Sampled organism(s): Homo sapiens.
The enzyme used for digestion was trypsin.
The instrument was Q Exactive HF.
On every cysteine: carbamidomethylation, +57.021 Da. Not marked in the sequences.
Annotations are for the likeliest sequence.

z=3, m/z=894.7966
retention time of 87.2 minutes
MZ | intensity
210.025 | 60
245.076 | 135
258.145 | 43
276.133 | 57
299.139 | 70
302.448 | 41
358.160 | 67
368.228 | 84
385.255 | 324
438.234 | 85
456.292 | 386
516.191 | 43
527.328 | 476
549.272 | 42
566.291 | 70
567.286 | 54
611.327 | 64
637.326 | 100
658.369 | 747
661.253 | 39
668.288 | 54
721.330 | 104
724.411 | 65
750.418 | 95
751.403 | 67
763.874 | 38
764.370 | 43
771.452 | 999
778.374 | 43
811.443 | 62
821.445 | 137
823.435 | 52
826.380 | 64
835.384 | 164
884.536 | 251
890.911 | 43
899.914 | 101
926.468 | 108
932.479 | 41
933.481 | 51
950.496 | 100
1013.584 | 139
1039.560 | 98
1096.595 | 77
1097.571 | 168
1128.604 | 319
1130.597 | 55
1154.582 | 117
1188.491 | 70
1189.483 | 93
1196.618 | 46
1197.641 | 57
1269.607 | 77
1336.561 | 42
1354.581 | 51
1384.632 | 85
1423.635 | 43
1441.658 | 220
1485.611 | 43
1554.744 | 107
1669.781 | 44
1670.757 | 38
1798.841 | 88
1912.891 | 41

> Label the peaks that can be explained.
y_3 385.255 | y_4 456.292 | y_5 527.328 | y_6 658.369 | y_7 771.452 | y_8 884.536 | y_9 1013.584 | y_10 1128.604 | b_6 611.327 | b_7 724.411 | b_8 811.443 | b_9 926.468 | b_10 1039.560 | b_11 1154.582 | b_12 1269.607 | b_13 1384.632 | b_14 1441.658 | b_14^2 721.330 | b_15 1554.744 | b_16 1669.781 | b_16^2 835.384 | b_17^2 899.914 | y_3-NH3 368.228 | b_14-H2O 1423.635 | b_16-H2O^2 826.380 | b_17-H2O^2 890.911 | int(DE) 245.076 | int(LDE) 358.160

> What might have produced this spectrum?
1. FGGVLHLSDLDDDGLDEIIMAAPLR - 90%

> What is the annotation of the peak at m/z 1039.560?
m/z 1039.560 is b_10: the first 10 residues (FGGVLHLSDL), charge 1+.

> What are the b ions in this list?
b6, b7, b8, b9, b10, b11, b12, b13, b14, b15, b16 and b17.

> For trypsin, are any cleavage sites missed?
No missed sites.